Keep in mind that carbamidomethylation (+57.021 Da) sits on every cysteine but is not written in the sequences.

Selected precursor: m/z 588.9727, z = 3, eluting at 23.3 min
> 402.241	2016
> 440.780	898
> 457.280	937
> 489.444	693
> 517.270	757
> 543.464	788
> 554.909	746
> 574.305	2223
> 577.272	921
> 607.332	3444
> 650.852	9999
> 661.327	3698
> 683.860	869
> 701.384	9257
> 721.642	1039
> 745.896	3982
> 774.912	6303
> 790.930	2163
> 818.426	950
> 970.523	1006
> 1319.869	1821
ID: ESFTSSRPVLSGN(+0.98)GVAR
How sure: 90%
Not ruled out: none
Theoretical neutral mass: 1763.8802 Da
Mass error: +9.1 ppm
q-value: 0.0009
Neutral mass: 1763.896 Da
Labelled peaks: 402.241 (y4+) | 517.270 (y5+ +N(+0.98)) | 574.305 (y6+ +G) | 661.327 (y7+ +S) | 970.523 (y10+ +PVL) | 607.332 (y12++ +SR) | 650.852 (y13++ +S) | 701.384 (y14++ +T) | 774.912 (y15++ +F) | 818.426 (y16++ +S)

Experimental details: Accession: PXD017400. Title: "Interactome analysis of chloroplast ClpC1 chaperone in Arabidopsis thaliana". The sample is from Arabidopsis thaliana. Sample conditions: material: rosette leaf, StrepTactin affinity eluate. The proteins underwent trypsin digestion. The mass spectrometer was Q Exactive.